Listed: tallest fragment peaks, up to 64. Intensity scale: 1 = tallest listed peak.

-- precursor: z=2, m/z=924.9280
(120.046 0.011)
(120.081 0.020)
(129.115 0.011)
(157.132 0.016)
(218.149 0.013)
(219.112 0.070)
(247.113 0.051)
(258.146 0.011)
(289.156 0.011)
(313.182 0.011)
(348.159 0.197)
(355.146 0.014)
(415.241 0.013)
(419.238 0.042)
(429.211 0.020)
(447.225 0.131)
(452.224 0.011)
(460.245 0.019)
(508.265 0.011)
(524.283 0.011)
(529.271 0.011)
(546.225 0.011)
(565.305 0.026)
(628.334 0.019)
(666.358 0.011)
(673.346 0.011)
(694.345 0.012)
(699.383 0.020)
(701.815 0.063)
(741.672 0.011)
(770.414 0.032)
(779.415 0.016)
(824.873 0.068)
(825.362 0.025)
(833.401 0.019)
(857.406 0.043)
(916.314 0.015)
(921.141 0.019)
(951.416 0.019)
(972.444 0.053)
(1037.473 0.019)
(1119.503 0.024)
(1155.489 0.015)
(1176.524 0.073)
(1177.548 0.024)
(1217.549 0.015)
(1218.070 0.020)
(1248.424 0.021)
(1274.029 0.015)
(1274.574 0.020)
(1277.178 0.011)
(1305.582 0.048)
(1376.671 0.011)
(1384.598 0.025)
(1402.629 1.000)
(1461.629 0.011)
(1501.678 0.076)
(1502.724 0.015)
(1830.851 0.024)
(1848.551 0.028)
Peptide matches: {"TVM[Oxidation]VPEGFDYELYNR": 0.99}
Modifications: oxidation on M3
Elemental formula: C83H121N19O27S
Mass error: +0.8 ppm
Bonds covered: 11 of 14
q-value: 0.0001
Neutral mass: 1847.841 Da
Residues the ladder does not order: T1-V2, Y13-R15
Explained peaks: 452.224 is y3, 565.305 is y4, 694.345 is y5, 857.406 is y6, 972.444 is y7, 1119.503 is y8, 1176.524 is y9, 1305.582 is y10, 1402.629 is y11, 701.815 is y11++, 1501.678 is y12, 824.873 is y13++, 348.159 is b3, 447.225 is b4, 1155.489 is b10, 1384.598 is y11-H2O, 429.211 is b4-H2O, 120.081 is imm F

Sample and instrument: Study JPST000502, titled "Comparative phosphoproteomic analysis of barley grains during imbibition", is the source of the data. The sample: organism: Hordeum vulgare; strain: Golden Promise; material: embryo; extract: phosphopeptide enrichment (HAMMOC, titania). Proteins were cut into peptides with trypsin. Mass spectrometer used: TripleTOF 5600.